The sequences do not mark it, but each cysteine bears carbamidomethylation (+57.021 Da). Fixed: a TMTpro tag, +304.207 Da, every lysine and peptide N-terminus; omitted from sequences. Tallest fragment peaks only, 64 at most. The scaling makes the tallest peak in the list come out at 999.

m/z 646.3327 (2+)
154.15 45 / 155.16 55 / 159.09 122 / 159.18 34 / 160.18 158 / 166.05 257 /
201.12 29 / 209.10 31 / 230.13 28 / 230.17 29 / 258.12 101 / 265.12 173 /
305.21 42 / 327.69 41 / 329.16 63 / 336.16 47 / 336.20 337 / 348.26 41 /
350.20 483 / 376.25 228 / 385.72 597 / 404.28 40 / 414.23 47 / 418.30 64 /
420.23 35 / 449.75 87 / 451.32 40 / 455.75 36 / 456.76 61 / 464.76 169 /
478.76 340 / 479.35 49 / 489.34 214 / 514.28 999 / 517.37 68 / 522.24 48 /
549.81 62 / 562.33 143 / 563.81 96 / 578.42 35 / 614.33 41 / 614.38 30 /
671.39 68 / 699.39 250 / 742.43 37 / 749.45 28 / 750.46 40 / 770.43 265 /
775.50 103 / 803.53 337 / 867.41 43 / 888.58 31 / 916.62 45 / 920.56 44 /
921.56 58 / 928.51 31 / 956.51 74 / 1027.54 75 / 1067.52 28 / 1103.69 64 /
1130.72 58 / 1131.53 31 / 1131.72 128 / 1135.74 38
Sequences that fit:
- AWHAWAVM(+15.99) [99%]
Mods: oxidation on M8 | Elemental formula: C55[13C]7H87N13[15N]2O13S | Explained intensity: 56% | Protein: Serine/threonine-protein kinase mTOR (Mtor, Q9JLN9) | Protein positions: 1789-1796 | Protein's organism: Mus musculus | Measured neutral mass: 1290.651 Da | Termini: one end was not made by the enzyme | Order not shown by the fragments: none
Peak annotations:
154.15 45 = unknown / 155.16 55 = unknown / 159.09 122 = W immonium / 159.18 34 = unknown / 160.18 158 = unknown / 166.05 257 = y1 /
201.12 29 = y2-64 / 209.10 31 = HA internal / 230.13 28 = AW-28 internal / 230.17 29 = unknown / 258.12 101 = AW internal / 265.12 173 = y2 /
305.21 42 = intact tag / 327.69 41 = unknown / 329.16 63 = AWA internal / 336.16 47 = y3 / 336.20 337 = unknown / 348.26 41 = a1 /
350.20 483 = unknown / 376.25 228 = b1 / 385.72 597 = b4^2 / 404.28 40 = unknown / 414.23 47 = unknown / 418.30 64 = unknown /
420.23 35 = unknown / 449.75 87 = unknown / 451.32 40 = unknown / 455.75 36 = unknown / 456.76 61 = unknown / 464.76 169 = unknown /
478.76 340 = b5^2 / 479.35 49 = unknown / 489.34 214 = unknown / 514.28 999 = b6^2 / 517.37 68 = unknown / 522.24 48 = y4 /
549.81 62 = unknown / 562.33 143 = b2 / 563.81 96 = b7^2 / 578.42 35 = unknown / 614.33 41 = precursor-64^2 / 614.38 30 = unknown /
671.39 68 = a3 / 699.39 250 = b3 / 742.43 37 = a4 / 749.45 28 = unknown / 750.46 40 = unknown / 770.43 265 = b4 /
775.50 103 = unknown / 803.53 337 = unknown / 867.41 43 = unknown / 888.58 31 = unknown / 916.62 45 = unknown / 920.56 44 = unknown /
921.56 58 = unknown / 928.51 31 = a5 / 956.51 74 = b5 / 1027.54 75 = b6 / 1067.52 28 = unknown / 1103.69 64 = unknown /
1130.72 58 = unknown / 1131.53 31 = unknown / 1131.72 128 = unknown / 1135.74 38 = unknown

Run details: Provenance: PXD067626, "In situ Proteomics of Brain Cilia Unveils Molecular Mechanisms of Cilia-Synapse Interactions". The sample originates from Mus musculus. Recorded for this sample: extract: streptavidin-enriched biotinylated proteins; fraction: fraction 10. For digestion, trypsin was used. How were the ions fragmented? By HCD.